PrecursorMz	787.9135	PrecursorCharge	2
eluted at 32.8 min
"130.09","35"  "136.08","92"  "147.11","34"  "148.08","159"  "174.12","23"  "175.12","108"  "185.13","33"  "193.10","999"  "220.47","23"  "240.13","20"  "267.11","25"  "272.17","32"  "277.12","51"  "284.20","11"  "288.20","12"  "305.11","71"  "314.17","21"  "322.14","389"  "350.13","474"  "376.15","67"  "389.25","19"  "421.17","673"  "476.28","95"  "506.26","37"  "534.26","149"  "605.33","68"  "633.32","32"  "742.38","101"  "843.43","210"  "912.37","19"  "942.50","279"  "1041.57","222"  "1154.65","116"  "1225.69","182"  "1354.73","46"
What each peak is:
136.08 imm(Y)
175.12 y1
185.13 internal AL
193.10 a1
267.11 internal HE
284.20 internal ALV
288.20 y2
314.17 internal EAL
322.14 a2
350.13 b2
389.25 y3
421.17 b3
476.28 y4
506.26 a4
534.26 b4
605.33 y5
633.32 b5
742.38 y6
843.43 y7
942.50 y8
1041.57 y9
1154.65 y10
1225.69 y11
1354.73 y12
Candidate: [+57.0215]-YEALVVTHESTIR
Est. probability: 0.85
Runners-up: none
Monoisotopic mass: 1573.8100 Da
Precursor error: +1.5 ppm
Intensity explained: 89%
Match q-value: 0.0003
Protein: Fibrinogen gamma chain (FGG, F6W2Y1)
Neutral mass: 1573.812 Da
Stretches of unproven order: none

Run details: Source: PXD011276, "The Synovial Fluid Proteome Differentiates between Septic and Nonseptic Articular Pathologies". The sample was obtained from Equus caballus. The peptides result from digestion with trypsin. Spectra were acquired on Q Exactive.